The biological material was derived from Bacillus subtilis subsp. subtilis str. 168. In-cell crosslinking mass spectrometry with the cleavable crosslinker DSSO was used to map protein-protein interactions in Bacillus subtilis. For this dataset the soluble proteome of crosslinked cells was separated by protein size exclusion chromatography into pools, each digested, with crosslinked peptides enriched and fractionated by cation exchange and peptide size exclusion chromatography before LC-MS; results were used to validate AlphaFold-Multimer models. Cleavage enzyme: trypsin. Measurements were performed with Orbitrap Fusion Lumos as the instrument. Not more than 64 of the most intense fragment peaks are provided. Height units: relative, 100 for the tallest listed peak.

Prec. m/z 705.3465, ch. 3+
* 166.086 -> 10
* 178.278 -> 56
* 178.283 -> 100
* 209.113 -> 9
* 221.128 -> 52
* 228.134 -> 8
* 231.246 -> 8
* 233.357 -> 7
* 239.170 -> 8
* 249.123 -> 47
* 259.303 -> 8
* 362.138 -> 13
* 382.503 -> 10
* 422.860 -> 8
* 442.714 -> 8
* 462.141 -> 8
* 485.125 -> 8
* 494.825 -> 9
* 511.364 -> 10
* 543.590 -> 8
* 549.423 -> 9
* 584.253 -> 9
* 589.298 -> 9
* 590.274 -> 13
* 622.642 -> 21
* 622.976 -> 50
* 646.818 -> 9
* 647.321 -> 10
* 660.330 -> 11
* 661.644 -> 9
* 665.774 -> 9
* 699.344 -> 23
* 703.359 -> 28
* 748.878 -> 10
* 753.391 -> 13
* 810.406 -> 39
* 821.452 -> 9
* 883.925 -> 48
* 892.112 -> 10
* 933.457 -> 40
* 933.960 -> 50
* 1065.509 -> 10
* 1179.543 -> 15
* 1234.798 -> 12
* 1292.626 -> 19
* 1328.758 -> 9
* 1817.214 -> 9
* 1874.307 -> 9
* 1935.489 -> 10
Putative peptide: TFVM(ox)DVLIDDLHFETFR, probability 90%
PTMs: oxidation on M4 | Molecular formula: C97H144N22O29S | Monoisotopic mass: 2113.0190 Da | Precursor error: -0.6 ppm | Share of listed intensity explained: 47% | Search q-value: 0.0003 | From protein: NAD kinase 2 (nadK2, O34934) | Precursor neutral mass: 2113.018 Da | Order not fixed by the main ion series: T1-F2, D5-V6, D9-H12, F13-R17
Peak assignments: 221.128 -> a2; 933.960 -> y15 2+ iso1; 883.925 -> y14 2+; 249.123 -> b2; 933.457 -> y15 2+; 810.406 -> y13 2+; 703.359 -> y11 2+; 699.344 -> y5; 622.642 -> y15 3+; 1292.626 -> y10; 1179.543 -> y9; 590.274 -> y9 2+; 362.138 -> internal-VM(ox)D; 647.321 -> y10 2+ iso1; 646.818 -> y10 2+